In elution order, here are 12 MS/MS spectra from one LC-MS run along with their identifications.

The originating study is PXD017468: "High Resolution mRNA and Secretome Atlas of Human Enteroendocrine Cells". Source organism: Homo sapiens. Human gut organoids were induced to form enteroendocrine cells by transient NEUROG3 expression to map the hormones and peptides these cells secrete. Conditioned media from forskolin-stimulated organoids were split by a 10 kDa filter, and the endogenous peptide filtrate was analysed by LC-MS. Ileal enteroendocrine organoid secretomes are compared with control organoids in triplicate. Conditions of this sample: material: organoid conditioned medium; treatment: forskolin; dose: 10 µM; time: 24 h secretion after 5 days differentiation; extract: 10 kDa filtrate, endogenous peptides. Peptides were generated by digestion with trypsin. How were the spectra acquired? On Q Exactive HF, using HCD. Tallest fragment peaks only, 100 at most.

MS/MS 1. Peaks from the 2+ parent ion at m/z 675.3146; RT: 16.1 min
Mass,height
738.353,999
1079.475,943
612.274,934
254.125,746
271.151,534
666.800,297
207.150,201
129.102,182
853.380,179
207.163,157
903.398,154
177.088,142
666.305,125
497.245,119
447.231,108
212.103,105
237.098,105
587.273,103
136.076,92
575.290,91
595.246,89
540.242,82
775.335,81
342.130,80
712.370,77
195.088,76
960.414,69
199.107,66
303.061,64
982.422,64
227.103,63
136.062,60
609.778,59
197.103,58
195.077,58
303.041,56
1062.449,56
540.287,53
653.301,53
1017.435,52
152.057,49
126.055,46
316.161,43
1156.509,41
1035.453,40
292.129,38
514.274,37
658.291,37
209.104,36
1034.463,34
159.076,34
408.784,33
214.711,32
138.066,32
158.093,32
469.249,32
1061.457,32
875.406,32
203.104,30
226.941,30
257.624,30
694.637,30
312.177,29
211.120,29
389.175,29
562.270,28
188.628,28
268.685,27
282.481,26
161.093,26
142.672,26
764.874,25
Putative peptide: NRPEDYQGGRTG
Assignment confidence: almost certain, 99%
Modifications: none; Precursor mass error: +2.0 ppm; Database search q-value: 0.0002; Neutral mass: 1348.615 Da
Peak assignments: 136.076 (imm. Y), 159.076 (y2-H2O), 177.088 (y2), 199.107 (int PE-CO), 227.103 (int PE), 254.125 (b2-NH3), 271.151 (b2), 292.129 (int YQ), 316.161 (y3-NH3), 342.130 (int PED), 447.231 (y5), 469.249 (a4), 497.245 (b4), 540.242 (y10^2+), 575.290 (y6), 587.273 (b10^2+), 595.246 (b5-NH3), 609.778 (y11-NH3^2+), 612.274 (b5), 666.305 (precursor-H2O^2+), 666.800 (precursor-NH3^2+), 738.353 (y7), 775.335 (b6), 853.380 (y8), 875.406 (a7), 903.398 (b7), 960.414 (b8), 982.422 (y9), 1017.435 (b9), 1061.457 (y10-H2O), 1062.449 (y10-NH3), 1079.475 (y10), 1156.509 (b10-NH3)

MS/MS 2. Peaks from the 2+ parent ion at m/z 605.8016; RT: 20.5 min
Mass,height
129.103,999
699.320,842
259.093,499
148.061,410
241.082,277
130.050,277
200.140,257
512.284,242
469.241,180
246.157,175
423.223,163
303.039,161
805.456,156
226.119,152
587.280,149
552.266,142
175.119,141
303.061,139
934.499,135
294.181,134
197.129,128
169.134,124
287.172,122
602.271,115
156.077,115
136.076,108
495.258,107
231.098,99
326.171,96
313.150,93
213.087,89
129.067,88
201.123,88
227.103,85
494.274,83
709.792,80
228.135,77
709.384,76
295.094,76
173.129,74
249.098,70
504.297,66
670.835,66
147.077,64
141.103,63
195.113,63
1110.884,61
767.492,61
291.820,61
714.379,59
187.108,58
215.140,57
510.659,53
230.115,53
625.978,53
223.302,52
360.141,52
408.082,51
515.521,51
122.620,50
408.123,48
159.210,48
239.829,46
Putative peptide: AKSPQPPVEEE
Assignment confidence: almost certain, 99%
Modifications: none; Precursor mass error: +0.8 ppm; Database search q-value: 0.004; Neutral mass: 1209.589 Da
Peak assignments: 130.050 (y1-H2O), 148.061 (y1), 200.140 (b2), 259.093 (y2-H2O), 287.172 (b3), 294.181 (int PPV), 313.150 (int SPQ), 326.171 (int PVE), 423.223 (int PPVE), 494.274 (b5-H2O), 495.258 (b5-NH3), 512.284 (b5), 552.266 (int PPVEE), 602.271 (y5), 699.320 (y6), 805.456 (b8), 934.499 (b9)

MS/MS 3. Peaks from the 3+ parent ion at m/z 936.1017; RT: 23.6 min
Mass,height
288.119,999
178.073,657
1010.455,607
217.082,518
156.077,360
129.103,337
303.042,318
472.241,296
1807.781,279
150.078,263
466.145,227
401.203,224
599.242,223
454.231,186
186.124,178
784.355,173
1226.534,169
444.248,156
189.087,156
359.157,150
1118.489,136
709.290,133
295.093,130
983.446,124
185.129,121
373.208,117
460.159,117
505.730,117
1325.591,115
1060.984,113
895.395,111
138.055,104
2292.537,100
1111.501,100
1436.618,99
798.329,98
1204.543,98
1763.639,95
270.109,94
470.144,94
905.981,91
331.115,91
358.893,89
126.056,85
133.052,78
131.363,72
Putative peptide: SEALAVDGAGKPGAEEAQDPEGKGEQEH
Assignment confidence: highly likely, 90%
Modifications: none; Precursor mass error: +5.1 ppm; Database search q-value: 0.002; Neutral mass: 2805.283 Da
Peak assignments: 156.077 (y1), 185.129 (int AL), 186.124 (int GK), 189.087 (a2), 217.082 (b2), 270.109 (b3-H2O), 288.119 (b3), 373.208 (a4), 401.203 (b4), 444.248 (a5), 454.231 (b5-H2O), 472.241 (b5), 505.730 (y9^2+), 599.242 (y5), 784.355 (y7), 895.395 (y8-H2O), 1010.455 (y9), 1060.984 (y21^2+), 1118.489 (y22^2+), 1807.781 (y17)

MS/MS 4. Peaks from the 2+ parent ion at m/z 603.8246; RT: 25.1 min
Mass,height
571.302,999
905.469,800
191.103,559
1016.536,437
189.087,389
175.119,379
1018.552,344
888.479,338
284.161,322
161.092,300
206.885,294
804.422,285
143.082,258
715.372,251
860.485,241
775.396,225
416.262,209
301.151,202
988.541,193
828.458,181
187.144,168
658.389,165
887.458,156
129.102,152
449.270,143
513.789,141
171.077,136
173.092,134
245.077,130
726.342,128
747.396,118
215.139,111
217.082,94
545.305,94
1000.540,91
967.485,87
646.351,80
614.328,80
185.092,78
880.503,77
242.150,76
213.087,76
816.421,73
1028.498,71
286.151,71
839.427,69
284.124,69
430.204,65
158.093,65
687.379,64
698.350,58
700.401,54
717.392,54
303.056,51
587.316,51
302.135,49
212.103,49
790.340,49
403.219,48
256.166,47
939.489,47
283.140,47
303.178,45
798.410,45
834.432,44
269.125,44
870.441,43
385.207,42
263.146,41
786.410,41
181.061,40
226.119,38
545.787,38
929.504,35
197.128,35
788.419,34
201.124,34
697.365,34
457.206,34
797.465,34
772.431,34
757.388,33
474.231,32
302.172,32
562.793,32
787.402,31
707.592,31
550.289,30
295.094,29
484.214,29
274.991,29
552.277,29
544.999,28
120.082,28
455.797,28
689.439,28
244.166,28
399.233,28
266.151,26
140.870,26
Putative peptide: STITSREIQTA
Assignment confidence: almost certain, 99%
Modifications: none; Precursor mass error: +7.8 ppm; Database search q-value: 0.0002; Neutral mass: 1205.635 Da
Peak assignments: 161.092 (a2), 171.077 (b2-H2O), 173.092 (y2-H2O), 187.144 (int TI-CO), 189.087 (b2), 191.103 (y2), 197.128 (int TI-H2O), 215.139 (int TI), 242.150 (int IQ), 284.161 (b3-H2O), 286.151 (int RE), 301.151 (y3-H2O), 302.135 (y3-NH3), 302.172 (b3), 385.207 (b4-H2O), 399.233 (int REI), 403.219 (b4), 474.231 (int TSRE), 550.289 (b10-H2O^2+), 646.351 (b6), 717.392 (y6), 747.396 (a7), 757.388 (b7-H2O), 775.396 (b7), 786.410 (y7-H2O), 787.402 (y7-NH3), 804.422 (y7), 860.485 (a8), 887.458 (y8-H2O), 888.479 (b8), 905.469 (y8), 988.541 (a9), 1000.540 (y9-H2O), 1016.536 (b9), 1018.552 (y9)

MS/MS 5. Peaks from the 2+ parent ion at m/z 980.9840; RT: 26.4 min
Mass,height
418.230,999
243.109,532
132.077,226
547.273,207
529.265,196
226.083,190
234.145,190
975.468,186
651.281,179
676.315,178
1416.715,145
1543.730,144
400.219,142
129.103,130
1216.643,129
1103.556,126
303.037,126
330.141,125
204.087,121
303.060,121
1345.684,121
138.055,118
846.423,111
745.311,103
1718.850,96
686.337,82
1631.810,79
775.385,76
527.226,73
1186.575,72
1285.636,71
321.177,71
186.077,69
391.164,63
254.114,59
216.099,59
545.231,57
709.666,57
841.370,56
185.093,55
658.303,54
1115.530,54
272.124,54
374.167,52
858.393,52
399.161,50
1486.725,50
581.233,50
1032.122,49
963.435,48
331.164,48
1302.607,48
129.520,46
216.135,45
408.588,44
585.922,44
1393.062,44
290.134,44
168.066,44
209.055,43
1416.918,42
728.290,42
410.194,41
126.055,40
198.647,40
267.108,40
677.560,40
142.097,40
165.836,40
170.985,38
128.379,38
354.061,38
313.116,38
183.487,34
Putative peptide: NQSSQAELKEAVEEPSSK
Assignment confidence: almost certain, 99%
Modifications: none; Precursor mass error: +7.6 ppm; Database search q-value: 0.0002; Neutral mass: 1959.953 Da
Peak assignments: 129.103 (y1-H2O), 185.093 (int PS), 216.099 (int QS), 216.135 (y2-H2O), 226.083 (b2-NH3), 234.145 (y2), 243.109 (b2), 254.114 (int PSS-H2O), 272.124 (int PSS), 313.116 (b3-NH3), 321.177 (y3), 330.141 (b3), 374.167 (int SSQA), 399.161 (b4-H2O), 400.219 (y4-H2O), 418.230 (y4), 527.226 (b5-H2O), 529.265 (y5-H2O), 545.231 (b5), 547.273 (y5), 658.303 (y6-H2O), 676.315 (y6), 728.290 (b7-NH3), 745.311 (b7), 775.385 (y7), 841.370 (b8-NH3), 846.423 (y8), 858.393 (b8), 975.468 (y9), 1103.556 (y10), 1115.530 (b10), 1186.575 (b11), 1216.643 (y11), 1285.636 (b12), 1345.684 (y12), 1416.715 (y13), 1543.730 (b14), 1631.810 (y15), 1718.850 (y16)

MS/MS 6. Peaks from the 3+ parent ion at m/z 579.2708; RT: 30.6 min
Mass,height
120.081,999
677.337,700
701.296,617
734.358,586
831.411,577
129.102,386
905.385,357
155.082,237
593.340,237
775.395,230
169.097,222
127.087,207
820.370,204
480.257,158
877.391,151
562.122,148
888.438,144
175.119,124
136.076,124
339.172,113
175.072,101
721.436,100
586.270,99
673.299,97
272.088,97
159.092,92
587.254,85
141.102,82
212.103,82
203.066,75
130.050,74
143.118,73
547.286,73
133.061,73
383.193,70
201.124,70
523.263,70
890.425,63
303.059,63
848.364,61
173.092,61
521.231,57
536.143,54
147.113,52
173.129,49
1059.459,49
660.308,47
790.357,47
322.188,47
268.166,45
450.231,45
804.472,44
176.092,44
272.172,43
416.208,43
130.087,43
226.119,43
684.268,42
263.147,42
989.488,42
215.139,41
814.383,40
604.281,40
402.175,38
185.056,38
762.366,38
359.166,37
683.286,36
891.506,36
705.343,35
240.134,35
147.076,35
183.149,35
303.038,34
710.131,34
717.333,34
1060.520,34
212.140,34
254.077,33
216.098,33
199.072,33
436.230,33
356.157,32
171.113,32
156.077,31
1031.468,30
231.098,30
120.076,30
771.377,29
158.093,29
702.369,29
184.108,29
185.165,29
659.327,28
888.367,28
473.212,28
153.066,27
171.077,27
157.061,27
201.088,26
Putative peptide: DSRGGGGNFGPGPGSNFR
Assignment confidence: almost certain, 99%
Modifications: none; Precursor mass error: +4.8 ppm; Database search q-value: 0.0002; Neutral mass: 1734.791 Da
Peak assignments: 120.081 (imm. F), 127.087 (int GP-CO), 155.082 (int GP), 158.093 (y1-NH3), 175.072 (a2), 175.119 (y1), 185.056 (b2-H2O), 203.066 (b2), 212.103 (int GPG), 322.188 (y2), 339.172 (y6^2+), 356.157 (int PGSN), 359.166 (b3), 416.208 (y8^2+), 436.230 (y3), 473.212 (b5), 521.231 (b12-H2O^2+), 523.263 (y4), 587.254 (b7), 659.327 (y6-H2O), 660.308 (y6-NH3), 673.299 (a8), 677.337 (y6), 683.286 (b8-H2O), 684.268 (b8-NH3), 701.296 (b8), 717.333 (y7-NH3), 734.358 (y7), 814.383 (y8-NH3), 820.370 (a9), 831.411 (y8), 848.364 (b9), 877.391 (a10), 888.367 (b10-NH3), 888.438 (y9), 905.385 (b10), 1031.468 (a12), 1059.459 (b12)

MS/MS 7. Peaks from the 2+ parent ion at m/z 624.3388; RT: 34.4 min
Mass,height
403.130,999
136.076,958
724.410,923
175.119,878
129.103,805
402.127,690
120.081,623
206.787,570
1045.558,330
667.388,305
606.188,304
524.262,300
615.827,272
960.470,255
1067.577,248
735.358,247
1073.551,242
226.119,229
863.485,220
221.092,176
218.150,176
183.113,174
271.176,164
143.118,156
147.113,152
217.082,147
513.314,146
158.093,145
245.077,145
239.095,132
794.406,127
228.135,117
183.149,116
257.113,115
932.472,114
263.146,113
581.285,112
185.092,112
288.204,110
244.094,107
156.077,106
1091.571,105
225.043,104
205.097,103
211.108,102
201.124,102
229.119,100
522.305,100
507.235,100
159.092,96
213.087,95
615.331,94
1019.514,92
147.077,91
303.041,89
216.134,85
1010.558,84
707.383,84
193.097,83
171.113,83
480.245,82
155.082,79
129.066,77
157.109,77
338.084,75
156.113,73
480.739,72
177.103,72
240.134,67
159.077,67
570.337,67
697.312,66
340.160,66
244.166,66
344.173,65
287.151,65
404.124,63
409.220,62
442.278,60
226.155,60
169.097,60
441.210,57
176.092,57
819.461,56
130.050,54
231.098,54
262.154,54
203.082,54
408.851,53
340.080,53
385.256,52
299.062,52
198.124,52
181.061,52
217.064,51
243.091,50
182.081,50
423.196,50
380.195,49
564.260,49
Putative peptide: YGFRGPGPQLR
Assignment confidence: almost certain, 99%
Modifications: none; Precursor mass error: +4.8 ppm; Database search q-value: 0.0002; Neutral mass: 1246.663 Da
Peak assignments: 120.081 (imm. F), 136.076 (imm. Y), 155.082 (int GP), 157.109 (y1-H2O), 158.093 (y1-NH3), 175.119 (y1), 177.103 (int GF-CO), 193.097 (a2), 198.124 (int PQ-CO), 203.082 (b2-H2O), 205.097 (int GF), 221.092 (b2), 226.119 (int PQ), 271.176 (y2-NH3), 288.204 (y2), 380.195 (int PGPQ), 480.739 (b9^2+), 507.235 (b4-NH3), 513.314 (y4), 524.262 (b4), 564.260 (b5-NH3), 570.337 (y5), 581.285 (b5), 615.331 (precursor-H2O^2+), 615.827 (precursor-NH3^2+), 667.388 (y6), 707.383 (y7-NH3), 724.410 (y7), 735.358 (b7), 863.485 (y8-NH3), 932.472 (a9), 960.470 (b9), 1010.558 (y9-NH3), 1045.558 (a10), 1067.577 (y10-NH3), 1073.551 (b10)

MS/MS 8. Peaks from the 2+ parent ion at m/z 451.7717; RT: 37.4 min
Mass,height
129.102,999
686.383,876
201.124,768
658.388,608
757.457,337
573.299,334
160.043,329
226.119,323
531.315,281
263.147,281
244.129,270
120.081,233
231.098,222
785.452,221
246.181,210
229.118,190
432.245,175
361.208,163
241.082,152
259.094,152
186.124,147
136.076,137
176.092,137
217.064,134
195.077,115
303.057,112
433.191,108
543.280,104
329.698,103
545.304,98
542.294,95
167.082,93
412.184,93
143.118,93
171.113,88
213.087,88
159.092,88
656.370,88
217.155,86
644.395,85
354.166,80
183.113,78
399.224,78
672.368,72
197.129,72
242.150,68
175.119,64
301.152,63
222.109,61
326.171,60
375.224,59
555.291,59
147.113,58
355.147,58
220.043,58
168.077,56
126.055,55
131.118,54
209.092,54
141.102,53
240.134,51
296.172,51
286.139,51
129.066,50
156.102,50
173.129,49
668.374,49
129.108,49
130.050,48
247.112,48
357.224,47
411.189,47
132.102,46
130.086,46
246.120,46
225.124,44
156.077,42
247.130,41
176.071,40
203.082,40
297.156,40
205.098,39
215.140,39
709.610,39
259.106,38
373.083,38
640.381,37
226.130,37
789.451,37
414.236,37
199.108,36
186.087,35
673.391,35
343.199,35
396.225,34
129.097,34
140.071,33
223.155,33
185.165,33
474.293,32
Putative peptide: LSRESLVV
Assignment confidence: almost certain, 98%
Modifications: none; Precursor mass error: +6.2 ppm; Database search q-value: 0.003; Neutral mass: 901.529 Da
Peak assignments: 173.129 (a2), 183.113 (b2-H2O), 201.124 (b2), 217.155 (y2), 343.199 (y6-NH3^2+), 357.224 (b3), 545.304 (a5), 555.291 (b5-H2O), 573.299 (b5), 658.388 (a6), 668.374 (b6-H2O), 686.383 (b6), 757.457 (a7), 785.452 (b7), 789.451 (y7)

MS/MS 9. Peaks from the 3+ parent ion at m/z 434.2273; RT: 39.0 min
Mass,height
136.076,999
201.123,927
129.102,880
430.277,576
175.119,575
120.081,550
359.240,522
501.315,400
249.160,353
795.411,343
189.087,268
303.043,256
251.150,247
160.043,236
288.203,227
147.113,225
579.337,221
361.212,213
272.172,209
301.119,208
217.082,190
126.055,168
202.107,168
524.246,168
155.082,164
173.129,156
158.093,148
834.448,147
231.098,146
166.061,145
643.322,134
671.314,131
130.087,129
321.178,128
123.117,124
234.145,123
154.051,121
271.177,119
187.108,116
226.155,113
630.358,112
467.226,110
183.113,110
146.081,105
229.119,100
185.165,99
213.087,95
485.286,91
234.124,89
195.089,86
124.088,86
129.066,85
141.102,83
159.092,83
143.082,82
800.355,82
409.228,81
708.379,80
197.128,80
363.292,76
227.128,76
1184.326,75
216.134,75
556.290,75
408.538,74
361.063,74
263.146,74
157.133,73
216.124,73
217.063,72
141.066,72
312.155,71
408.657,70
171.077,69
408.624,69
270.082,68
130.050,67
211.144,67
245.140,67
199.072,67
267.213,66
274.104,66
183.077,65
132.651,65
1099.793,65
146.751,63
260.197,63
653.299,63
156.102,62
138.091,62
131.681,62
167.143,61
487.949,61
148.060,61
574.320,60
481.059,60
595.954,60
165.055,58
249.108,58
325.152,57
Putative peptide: SELHGFEAAALR
Assignment confidence: almost certain, 99%
Modifications: none; Precursor mass error: +2.2 ppm; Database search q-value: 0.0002; Neutral mass: 1299.660 Da
Peak assignments: 120.081 (imm. F), 158.093 (y1-NH3), 175.119 (y1), 189.087 (a2), 199.072 (b2-H2O), 217.082 (b2), 271.177 (y2-NH3), 288.203 (y2), 312.155 (b3-H2O), 359.240 (y3), 430.277 (y4), 467.226 (b4), 501.315 (y5), 524.246 (b5), 630.358 (y6), 643.322 (a6), 653.299 (b6-H2O), 671.314 (b6), 800.355 (b7), 834.448 (y8)

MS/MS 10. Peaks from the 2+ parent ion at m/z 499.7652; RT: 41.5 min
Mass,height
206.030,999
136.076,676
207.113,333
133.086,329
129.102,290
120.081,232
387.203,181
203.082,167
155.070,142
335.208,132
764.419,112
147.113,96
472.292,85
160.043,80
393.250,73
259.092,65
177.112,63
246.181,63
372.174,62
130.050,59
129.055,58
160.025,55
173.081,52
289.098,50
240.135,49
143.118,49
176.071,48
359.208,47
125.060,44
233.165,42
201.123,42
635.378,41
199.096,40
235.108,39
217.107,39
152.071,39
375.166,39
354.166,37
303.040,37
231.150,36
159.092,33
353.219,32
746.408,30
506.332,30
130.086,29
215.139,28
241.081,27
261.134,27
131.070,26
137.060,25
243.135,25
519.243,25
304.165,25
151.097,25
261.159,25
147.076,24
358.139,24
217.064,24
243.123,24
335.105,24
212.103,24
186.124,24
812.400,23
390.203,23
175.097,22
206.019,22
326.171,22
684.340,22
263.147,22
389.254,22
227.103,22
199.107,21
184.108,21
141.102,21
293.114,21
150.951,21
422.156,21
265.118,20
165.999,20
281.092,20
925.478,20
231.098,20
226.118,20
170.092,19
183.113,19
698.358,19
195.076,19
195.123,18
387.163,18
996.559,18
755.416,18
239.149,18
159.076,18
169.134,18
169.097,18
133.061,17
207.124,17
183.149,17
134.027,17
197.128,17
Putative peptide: AYEEIFVK
Assignment confidence: highly likely, 90%
Modifications: none; Precursor mass error: +3.8 ppm; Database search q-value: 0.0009; Neutral mass: 997.516 Da
Peak assignments: 120.081 (imm. F), 129.102 (y1-H2O), 130.086 (y1-NH3), 136.076 (imm. Y), 147.113 (y1), 207.113 (a2), 235.108 (b2), 246.181 (y2), 354.166 (int EEI-H2O), 372.174 (int EEI), 390.203 (int EIF), 393.250 (y3), 422.156 (int YEE), 506.332 (y4), 519.243 (int EEIF), 635.378 (y5), 746.408 (y6-H2O), 764.419 (y6)

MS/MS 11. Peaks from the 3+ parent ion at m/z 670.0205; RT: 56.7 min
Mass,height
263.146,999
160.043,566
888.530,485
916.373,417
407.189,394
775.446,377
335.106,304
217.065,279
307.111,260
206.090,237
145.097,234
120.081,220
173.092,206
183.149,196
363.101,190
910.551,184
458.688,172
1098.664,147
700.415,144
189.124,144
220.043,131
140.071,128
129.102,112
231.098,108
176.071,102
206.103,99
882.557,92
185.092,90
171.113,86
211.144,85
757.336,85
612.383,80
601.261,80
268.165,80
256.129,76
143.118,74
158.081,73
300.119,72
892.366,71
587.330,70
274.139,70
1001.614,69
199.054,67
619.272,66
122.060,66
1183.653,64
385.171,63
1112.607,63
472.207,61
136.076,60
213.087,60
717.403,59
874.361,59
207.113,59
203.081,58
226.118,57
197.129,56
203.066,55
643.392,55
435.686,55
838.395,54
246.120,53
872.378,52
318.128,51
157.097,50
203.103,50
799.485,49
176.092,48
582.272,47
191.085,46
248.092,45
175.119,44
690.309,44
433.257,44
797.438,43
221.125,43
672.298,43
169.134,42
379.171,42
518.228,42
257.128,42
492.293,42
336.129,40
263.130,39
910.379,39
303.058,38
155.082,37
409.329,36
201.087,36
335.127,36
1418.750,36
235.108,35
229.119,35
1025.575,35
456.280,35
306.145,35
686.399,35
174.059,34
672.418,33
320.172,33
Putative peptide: TATESFASDPILYRPVAVA
Assignment confidence: almost certain, 99%
Modifications: none; Precursor mass error: +4.2 ppm; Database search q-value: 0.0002; Neutral mass: 2007.040 Da
Peak assignments: 120.081 (imm. F), 136.076 (imm. Y), 145.097 (a2), 155.082 (b2-H2O), 171.113 (y2-H2O), 173.092 (b2), 189.124 (y2), 256.129 (b3-H2O), 268.165 (int PVA), 274.139 (b3), 300.119 (int SDP), 306.145 (int SFA), 318.128 (int TES), 385.171 (b4-H2O), 433.257 (int LYR), 456.280 (y5), 472.207 (b5-H2O), 612.383 (y6), 619.272 (b6-H2O), 643.392 (int PILYR), 690.309 (b7-H2O), 775.446 (y7), 888.530 (y8), 892.366 (b9-H2O), 910.379 (b9), 1001.614 (y9), 1098.664 (y10)

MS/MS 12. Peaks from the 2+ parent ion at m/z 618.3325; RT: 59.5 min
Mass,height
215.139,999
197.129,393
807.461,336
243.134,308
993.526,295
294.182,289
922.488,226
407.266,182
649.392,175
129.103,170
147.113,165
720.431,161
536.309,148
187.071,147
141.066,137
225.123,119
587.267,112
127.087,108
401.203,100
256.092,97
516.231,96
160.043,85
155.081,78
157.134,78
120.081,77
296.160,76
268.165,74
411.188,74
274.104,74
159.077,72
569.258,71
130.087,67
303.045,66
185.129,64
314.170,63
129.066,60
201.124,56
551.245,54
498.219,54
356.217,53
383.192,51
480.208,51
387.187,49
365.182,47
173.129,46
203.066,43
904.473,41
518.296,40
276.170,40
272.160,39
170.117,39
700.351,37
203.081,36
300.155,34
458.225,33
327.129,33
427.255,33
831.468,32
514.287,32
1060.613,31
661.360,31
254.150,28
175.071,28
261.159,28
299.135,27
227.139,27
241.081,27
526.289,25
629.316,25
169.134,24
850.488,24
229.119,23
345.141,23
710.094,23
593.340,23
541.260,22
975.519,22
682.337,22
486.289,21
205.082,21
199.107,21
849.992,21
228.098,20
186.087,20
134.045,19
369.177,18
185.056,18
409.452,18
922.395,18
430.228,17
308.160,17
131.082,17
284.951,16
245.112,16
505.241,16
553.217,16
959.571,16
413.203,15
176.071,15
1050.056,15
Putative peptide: ELADSALEIFK
Assignment confidence: almost certain, 99%
Modifications: none; Precursor mass error: +4.8 ppm; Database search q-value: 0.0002; Neutral mass: 1234.650 Da
Peak assignments: 120.081 (imm. F), 129.103 (y1-H2O), 130.087 (y1-NH3), 131.082 (int SA-CO), 141.066 (int SA-H2O), 147.113 (y1), 157.134 (int LA-CO), 159.077 (int SA), 175.071 (int DS-CO), 185.056 (int DS-H2O), 185.129 (int LA), 187.071 (int AD), 203.066 (int DS), 215.139 (a2), 225.123 (b2-H2O), 243.134 (b2), 254.150 (int SAL-H2O), 256.092 (int ADS-H2O), 261.159 (int IF), 272.160 (int SAL), 274.104 (int ADS), 276.170 (y2-H2O), 294.182 (y2), 296.160 (b3-H2O), 300.155 (int LAD), 314.170 (b3), 345.141 (int ADSA), 356.217 (int LEI), 387.187 (int LADS), 401.203 (int SALE), 407.266 (y3), 411.188 (b4-H2O), 427.255 (int ALEI), 498.219 (b5-H2O), 516.231 (b5), 518.296 (y4-H2O), 536.309 (y4), 569.258 (b6-H2O), 587.267 (b6), 649.392 (y5), 682.337 (b7-H2O), 700.351 (b7), 720.431 (y6), 807.461 (y7), 904.473 (y8-H2O), 922.488 (y8), 975.519 (y9-H2O), 993.526 (y9)